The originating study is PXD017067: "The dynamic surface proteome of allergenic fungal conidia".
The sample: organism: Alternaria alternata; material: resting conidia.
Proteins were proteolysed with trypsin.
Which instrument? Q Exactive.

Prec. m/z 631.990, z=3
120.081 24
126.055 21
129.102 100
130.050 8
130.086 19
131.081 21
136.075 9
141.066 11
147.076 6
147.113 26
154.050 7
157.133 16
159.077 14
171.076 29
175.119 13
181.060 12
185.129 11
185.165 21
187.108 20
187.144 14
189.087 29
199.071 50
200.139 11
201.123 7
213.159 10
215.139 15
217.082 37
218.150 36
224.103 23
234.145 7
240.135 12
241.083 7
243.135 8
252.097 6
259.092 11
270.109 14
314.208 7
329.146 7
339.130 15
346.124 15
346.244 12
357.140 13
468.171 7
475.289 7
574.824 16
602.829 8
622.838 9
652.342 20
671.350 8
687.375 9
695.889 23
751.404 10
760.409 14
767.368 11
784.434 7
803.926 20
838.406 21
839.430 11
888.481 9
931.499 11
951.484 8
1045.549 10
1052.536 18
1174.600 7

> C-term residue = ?
Residue: lysine (K).

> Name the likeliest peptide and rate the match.
  ESASEELFIRQEEKAK (0.99)

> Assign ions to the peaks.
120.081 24 imm F
126.055 21 none
129.102 100 y1-H2O
130.050 8 none
130.086 19 y1-NH3
131.081 21 none
136.075 9 none
141.066 11 none
147.076 6 none
147.113 26 y1
154.050 7 none
157.133 16 none
159.077 14 none
171.076 29 none
175.119 13 none
181.060 12 none
185.129 11 none
185.165 21 none
187.108 20 none
187.144 14 none
189.087 29 a2
199.071 50 b2-H2O
200.139 11 y2-H2O
201.123 7 y2-NH3
213.159 10 none
215.139 15 none
217.082 37 b2
218.150 36 y2
224.103 23 none
234.145 7 none
240.135 12 none
241.083 7 none
243.135 8 none
252.097 6 none
259.092 11 none
270.109 14 b3-H2O
314.208 7 none
329.146 7 none
339.130 15 none
346.124 15 internal SEE
346.244 12 y3
357.140 13 b4-H2O
468.171 7 none
475.289 7 y4
574.824 16 y9²⁺
602.829 8 none
622.838 9 none
652.342 20 none
671.350 8 none
687.375 9 y11-NH3²⁺
695.889 23 y11²⁺
751.404 10 y12-H2O²⁺
760.409 14 y12²⁺
767.368 11 none
784.434 7 none
803.926 20 y13²⁺
838.406 21 none
839.430 11 none
888.481 9 y7
931.499 11 none
951.484 8 none
1045.549 10 none
1052.536 18 none
1174.600 7 none

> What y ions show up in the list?
y1, y2, y3, y4, y7, y9, y11, y12 and y13.

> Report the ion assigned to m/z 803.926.
The ion y13²⁺ accounts for m/z 803.926: the last 13 residues (SEELFIRQEEKAK), charge 2+.

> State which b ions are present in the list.
b2.